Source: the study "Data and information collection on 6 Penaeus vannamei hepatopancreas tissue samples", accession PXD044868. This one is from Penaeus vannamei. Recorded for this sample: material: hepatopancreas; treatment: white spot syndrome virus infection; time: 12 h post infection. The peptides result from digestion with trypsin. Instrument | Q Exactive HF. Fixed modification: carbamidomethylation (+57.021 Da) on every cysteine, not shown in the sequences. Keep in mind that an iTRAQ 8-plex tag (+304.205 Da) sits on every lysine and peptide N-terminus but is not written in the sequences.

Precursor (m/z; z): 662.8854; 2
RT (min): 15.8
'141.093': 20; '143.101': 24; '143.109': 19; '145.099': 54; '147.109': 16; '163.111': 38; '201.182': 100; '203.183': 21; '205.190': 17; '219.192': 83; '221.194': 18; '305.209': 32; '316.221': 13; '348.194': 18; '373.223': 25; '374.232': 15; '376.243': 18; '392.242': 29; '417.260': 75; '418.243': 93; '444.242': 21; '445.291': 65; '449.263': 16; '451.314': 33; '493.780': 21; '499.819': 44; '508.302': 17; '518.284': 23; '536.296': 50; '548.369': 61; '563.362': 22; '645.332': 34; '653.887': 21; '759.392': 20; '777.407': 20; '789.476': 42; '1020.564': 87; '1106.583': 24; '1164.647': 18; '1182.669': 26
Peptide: SGSPGSPK
Certainty: 99%
Could also be: n/a
Precursor mass error: -3.4 ppm; Explained intensity: 26%; Protein match: Protein lava lamp (C7M84_006268, A0A423TFB8); Residues: 2173-2180; Neutral mass: 1323.756 Da; Order not fixed by the main ion series: P4-S6
Matched peaks:
'141.093': 20 unknown; '143.101': 24 unknown; '143.109': 19 unknown; '145.099': 54 unknown; '147.109': 16 unknown; '163.111': 38 unknown; '201.182': 100 unknown; '203.183': 21 unknown; '205.190': 17 unknown; '219.192': 83 unknown; '221.194': 18 unknown; '305.209': 32 tag ion; '316.221': 13 unknown; '348.194': 18 unknown; '373.223': 25 unknown; '374.232': 15 unknown; '376.243': 18 unknown; '392.242': 29 b1; '417.260': 75 unknown; '418.243': 93 unknown; '444.242': 21 unknown; '445.291': 65 unknown; '449.263': 16 b2; '451.314': 33 y1; '493.780': 21 unknown; '499.819': 44 unknown; '508.302': 17 a3; '518.284': 23 b3-H2O; '536.296': 50 b3; '548.369': 61 y2; '563.362': 22 unknown; '645.332': 34 unknown; '653.887': 21 p-H2O++; '759.392': 20 b6-H2O; '777.407': 20 b6; '789.476': 42 y5; '1020.564': 87 unknown; '1106.583': 24 unknown; '1164.647': 18 unknown; '1182.669': 26 unknown